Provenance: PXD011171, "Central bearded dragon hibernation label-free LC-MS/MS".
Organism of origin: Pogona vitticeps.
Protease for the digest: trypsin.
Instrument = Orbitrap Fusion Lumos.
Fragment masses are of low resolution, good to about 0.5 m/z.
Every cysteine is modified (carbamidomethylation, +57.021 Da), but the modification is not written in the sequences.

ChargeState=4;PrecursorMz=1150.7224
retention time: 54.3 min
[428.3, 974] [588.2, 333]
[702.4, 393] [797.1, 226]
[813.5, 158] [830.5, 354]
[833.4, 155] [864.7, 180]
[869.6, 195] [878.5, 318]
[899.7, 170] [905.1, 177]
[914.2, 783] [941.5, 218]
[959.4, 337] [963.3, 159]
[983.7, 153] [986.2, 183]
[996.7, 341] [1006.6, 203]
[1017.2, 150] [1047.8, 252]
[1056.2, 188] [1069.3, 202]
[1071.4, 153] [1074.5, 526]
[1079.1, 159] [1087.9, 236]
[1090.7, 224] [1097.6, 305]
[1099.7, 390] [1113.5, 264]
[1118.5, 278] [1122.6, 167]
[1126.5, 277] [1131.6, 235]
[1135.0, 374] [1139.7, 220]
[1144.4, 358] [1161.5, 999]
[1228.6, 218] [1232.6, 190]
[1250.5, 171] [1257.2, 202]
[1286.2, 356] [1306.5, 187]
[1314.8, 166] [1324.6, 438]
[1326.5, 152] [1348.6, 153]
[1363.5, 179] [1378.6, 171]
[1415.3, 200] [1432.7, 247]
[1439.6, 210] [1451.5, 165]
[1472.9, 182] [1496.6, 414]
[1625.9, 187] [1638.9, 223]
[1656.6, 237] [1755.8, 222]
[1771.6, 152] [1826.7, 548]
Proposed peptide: SITFQKCEHTSLCYAPSWVCDGSNDCGDYSDEQNCPGVR
Reliability: almost certain
Mods: only the fixed ones
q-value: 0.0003
Source protein: Prolow-density lipoprotein receptor-related protein 1 isoform X1 (LRP1, A0A6J0SDP0)
Location: 2727-2765
Taxon: Pogona vitticeps
Neutral mass: 4598.860 Da
Matched peaks:
[428.3, 974] [y4] [588.2, 333] [y5]
[702.4, 393] [y6] [797.1, 226] [b13^2+]
[813.5, 158] [y7-NH3 or b20-H2O^3+] [830.5, 354] [y7]
[833.4, 155] [unassigned] [864.7, 180] [unassigned]
[869.6, 195] [unassigned] [878.5, 318] [b14^2+]
[899.7, 170] [unassigned] [905.1, 177] [unassigned]
[914.2, 783] [b15^2+] [941.5, 218] [y8-H2O]
[959.4, 337] [y8] [963.3, 159] [unassigned]
[983.7, 153] [unassigned] [986.2, 183] [unassigned]
[996.7, 341] [unassigned] [1006.6, 203] [unassigned]
[1017.2, 150] [unassigned] [1047.8, 252] [unassigned]
[1056.2, 188] [unassigned] [1069.3, 202] [unassigned]
[1071.4, 153] [unassigned] [1074.5, 526] [y9]
[1079.1, 159] [unassigned] [1087.9, 236] [unassigned]
[1090.7, 224] [unassigned] [1097.6, 305] [unassigned]
[1099.7, 390] [unassigned] [1113.5, 264] [b9-H2O]
[1118.5, 278] [unassigned] [1122.6, 167] [unassigned]
[1126.5, 277] [unassigned] [1131.6, 235] [b9]
[1135.0, 374] [unassigned] [1139.7, 220] [b19-H2O^2+]
[1144.4, 358] [unassigned] [1161.5, 999] [y10]
[1228.6, 218] [b20^2+] [1232.6, 190] [b10]
[1250.5, 171] [unassigned] [1257.2, 202] [unassigned]
[1286.2, 356] [b21^2+] [1306.5, 187] [unassigned]
[1314.8, 166] [b22^2+] [1324.6, 438] [y11]
[1326.5, 152] [unassigned] [1348.6, 153] [unassigned]
[1363.5, 179] [unassigned] [1378.6, 171] [y24-H2O^2+ or y35-H2O^3+]
[1415.3, 200] [b24^2+] [1432.7, 247] [b12]
[1439.6, 210] [y12] [1451.5, 165] [unassigned]
[1472.9, 182] [b25^2+] [1496.6, 414] [y13]
[1625.9, 187] [unassigned] [1638.9, 223] [b28^2+]
[1656.6, 237] [y14] [1755.8, 222] [b14]
[1771.6, 152] [y15] [1826.7, 548] [b15]